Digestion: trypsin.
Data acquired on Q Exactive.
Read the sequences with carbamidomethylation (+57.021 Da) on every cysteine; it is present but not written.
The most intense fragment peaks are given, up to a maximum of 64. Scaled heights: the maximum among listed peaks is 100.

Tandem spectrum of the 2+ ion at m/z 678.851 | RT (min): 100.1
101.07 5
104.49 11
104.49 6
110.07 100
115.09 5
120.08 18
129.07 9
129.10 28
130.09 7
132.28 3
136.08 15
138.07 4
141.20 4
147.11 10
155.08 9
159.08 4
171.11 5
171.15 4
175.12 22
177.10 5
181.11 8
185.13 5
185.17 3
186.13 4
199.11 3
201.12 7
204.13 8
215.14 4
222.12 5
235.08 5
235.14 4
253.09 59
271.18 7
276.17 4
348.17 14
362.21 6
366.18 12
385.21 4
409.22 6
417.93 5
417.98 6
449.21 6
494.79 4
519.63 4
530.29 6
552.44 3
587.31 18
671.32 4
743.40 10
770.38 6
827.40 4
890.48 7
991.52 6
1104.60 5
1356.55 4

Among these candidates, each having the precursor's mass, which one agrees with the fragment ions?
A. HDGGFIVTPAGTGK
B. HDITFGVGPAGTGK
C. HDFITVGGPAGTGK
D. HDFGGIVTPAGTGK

Final answer: B, HDITFGVGPAGTGK. Matched b and y ion counts: 7 for A, 14 for B, 10 for C and 7 for D.

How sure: 99%
Identified fragments:
- y1, 147.11
- y2, 204.13
- y4, 362.21
- y6, 530.29
- y7, 587.31
- y9, 743.40
- y10, 890.48
- y11, 991.52
- y12, 1104.60
- b2, 253.09
- b3, 366.18
- b6, 671.32
- b7, 770.38
- b8, 827.40
- y1-H2O, 129.10
- y1-NH3, 130.09
- y2-H2O, 186.13
- b2-H2O, 235.08
- b3-H2O, 348.17
- b4-H2O, 449.21
- int. AG-CO, 101.07
- int. AG, 129.07
- int. GP, 155.08
- int. GT, 159.08
- int. IT, 215.14
- imm. H, 110.07
- imm. F, 120.08